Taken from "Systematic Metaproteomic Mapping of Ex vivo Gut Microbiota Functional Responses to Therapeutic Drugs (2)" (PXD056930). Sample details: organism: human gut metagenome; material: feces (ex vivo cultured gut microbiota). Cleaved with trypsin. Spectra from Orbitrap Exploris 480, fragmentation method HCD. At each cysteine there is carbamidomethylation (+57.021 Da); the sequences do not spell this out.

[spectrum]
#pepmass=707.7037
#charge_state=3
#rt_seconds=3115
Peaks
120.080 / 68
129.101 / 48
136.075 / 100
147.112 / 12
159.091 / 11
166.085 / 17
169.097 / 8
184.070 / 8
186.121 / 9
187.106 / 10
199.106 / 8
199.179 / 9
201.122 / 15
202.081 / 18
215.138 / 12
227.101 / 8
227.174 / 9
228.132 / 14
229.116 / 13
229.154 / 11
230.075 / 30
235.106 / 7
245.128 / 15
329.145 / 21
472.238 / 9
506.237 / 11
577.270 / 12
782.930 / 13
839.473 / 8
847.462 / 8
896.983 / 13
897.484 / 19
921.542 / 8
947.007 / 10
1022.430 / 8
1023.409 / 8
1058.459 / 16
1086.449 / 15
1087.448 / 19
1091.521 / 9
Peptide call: NDVDLTADDLKELVGTFKK
ID confidence: 90%
Chemical formula: C93H153N23O33 | Theoretical neutral mass: 2120.1001 Da | Intensity explained: 40% | Backbone bonds with an ion: 6 of 18 | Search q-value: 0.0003 | Observed mass: 2120.089 Da
Fragment assignments:
147.112 y1+
921.542 y8+
782.930 y14++
839.473 y15++
896.983 y16++
230.075 b2+
329.145 b3+
129.101 y1-H2O+
202.081 a2+
472.238 DDLK internal
120.080 immonium F
897.484 y16++ iso1